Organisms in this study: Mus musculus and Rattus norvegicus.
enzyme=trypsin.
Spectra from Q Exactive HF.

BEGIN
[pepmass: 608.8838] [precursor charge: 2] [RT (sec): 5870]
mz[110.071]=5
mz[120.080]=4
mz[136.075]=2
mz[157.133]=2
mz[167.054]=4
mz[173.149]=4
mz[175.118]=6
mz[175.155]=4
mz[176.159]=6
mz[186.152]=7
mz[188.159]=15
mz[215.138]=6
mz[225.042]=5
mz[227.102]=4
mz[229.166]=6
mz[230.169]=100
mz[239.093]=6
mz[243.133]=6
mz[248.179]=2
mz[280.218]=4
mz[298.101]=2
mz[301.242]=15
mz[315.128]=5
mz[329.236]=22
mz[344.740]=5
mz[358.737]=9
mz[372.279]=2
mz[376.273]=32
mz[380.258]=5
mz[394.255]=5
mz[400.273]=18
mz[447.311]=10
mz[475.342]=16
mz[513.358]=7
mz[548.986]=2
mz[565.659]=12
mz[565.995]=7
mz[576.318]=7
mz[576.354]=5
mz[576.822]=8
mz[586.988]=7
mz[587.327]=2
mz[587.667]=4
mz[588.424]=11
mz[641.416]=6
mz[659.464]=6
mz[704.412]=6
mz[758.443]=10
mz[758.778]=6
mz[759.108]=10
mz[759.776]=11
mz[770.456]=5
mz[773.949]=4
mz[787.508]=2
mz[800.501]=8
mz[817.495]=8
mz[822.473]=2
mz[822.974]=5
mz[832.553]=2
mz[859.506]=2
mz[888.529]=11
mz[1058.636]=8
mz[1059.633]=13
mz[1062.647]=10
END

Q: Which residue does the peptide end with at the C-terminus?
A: Lysine, K.

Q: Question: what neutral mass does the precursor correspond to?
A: First m/z − 1.00728, then × 2: 1215.753 Da.

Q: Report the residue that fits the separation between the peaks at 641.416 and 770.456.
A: The two peaks differ by 129.040; this matches glutamate (E), residue mass 129.043.

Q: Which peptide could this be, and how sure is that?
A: (tmt)-VALQEAK(tmt)
Chance of being right: 99%

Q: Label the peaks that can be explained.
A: 376.27: y1+, 447.31: y2+, 576.35: y3+, 704.41: y4+, 817.50: y5+, 888.53: y6+, 329.24: b1+, 400.27: b2+, 513.36: b3+, 641.42: b4+, 770.46: b5+, 301.24: a1+, 372.28: a2+, 230.17: intact tag

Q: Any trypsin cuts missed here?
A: None present.